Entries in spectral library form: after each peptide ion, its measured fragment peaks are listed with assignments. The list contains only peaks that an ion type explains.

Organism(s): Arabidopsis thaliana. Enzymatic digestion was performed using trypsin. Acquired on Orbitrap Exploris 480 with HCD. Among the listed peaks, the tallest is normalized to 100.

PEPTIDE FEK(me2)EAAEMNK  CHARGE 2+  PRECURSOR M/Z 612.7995
	120.0811, Intensität 10 "Imm-F"
	129.1026, Intensität 80 "y1-H2O"
	130.0867, Intensität 19 "y1-NH3"
	147.1132, Intensität 31 "y1"
	201.0876, Intensität 3 "EA internal"
	243.1454, Intensität 2 "y2-H2O"
	244.1301, Intensität 17 "y2-NH3"
	246.0914, Intensität 5 "MN internal"
	249.1244, Intensität 2 "a2"
	261.1567, Intensität 29 "y2"
	272.1251, Intensität 2 "EAA internal"
	352.6844, Intensität 2 "b6^2"
	375.1692, Intensität 3 "y3-NH3"
	392.1977, Intensität 14 "y3"
	405.2511, Intensität 4 "a3"
	417.2072, Intensität 5 "b7^2"
	433.2460, Intensität 14 "b3"
	474.7468, Intensität 12 "y8^2"
	534.2932, Intensität 6 "a4"
	539.2724, Intensität 2 "y9^2"
	562.2891, Intensität 18 "b4"
	603.7943, Intensität 3 "p-H2O^2"
	604.2900, Intensität 23 "p-NH3^2"
	605.3316, Intensität 4 "a5"
	633.3251, Intensität 22 "b5"
	663.3136, Intensität 3 "y6"
	676.3655, Intensität 6 "a6"
	686.3460, Intensität 4 "b6-H2O"
	704.3630, Intensität 42 "b6"
	792.3561, Intensität 3 "y7"
	805.4128, Intensität 9 "a7"
	815.3903, Intensität 2 "b7-H2O"
	833.4064, Intensität 100 "b7"
	936.4540, Intensität 10 "a8"
	946.4401, Intensität 4 "b8-H2O"
	948.4784, Intensität 4 "y8"
	964.4465, Intensität 40 "b8"
	1050.4948, Intensität 2 "a9"
	1061.4689, Intensität 5 "b9-NH3"
	1078.4912, Intensität 24 "b9"
Probability: 90%

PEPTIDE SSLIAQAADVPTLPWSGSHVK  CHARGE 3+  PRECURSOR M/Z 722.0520
	129.1026, Intensität 19 "y1-H2O"
	130.0866, Intensität 6 "y1-NH3"
	147.1130, Intensität 9 "y1"
	159.0923, Intensität 9 "Imm-W"
	175.0719, Intensität 9 "b2"
	258.1090, Intensität 15 "AAD internal"
	270.1457, Intensität 50 "b3-H2O"
	271.1396, Intensität 9 "AQA internal"
	286.1406, Intensität 75 "ADV internal"
	288.1571, Intensität 31 "b3"
	357.1784, Intensität 7 "AADV internal"
	373.2450, Intensität 7 "a4"
	386.1684, Intensität 6 "QAAD internal"
	401.2413, Intensität 8 "b4"
	449.2339, Intensität 23 "y8^2"
	472.2776, Intensität 5 "b5"
	604.8260, Intensität 16 "y11^2"
	614.3270, Intensität 21 "y6"
	652.2871, Intensität 6 "PWSGSH internal"
	800.4086, Intensität 12 "y7"
	857.4408, Intensität 6 "b9"
	879.4436, Intensität 6 "y8-H2O"
	897.4601, Intensität 100 "y8"
	1010.5490, Intensität 7 "y9"
	1111.5927, Intensität 8 "y10"
	1190.6370, Intensität 7 "y11-H2O"
	1208.6464, Intensität 88 "y11"
	1307.7122, Intensität 6 "y12"
	1422.7507, Intensität 6 "y13"
Probability: 99%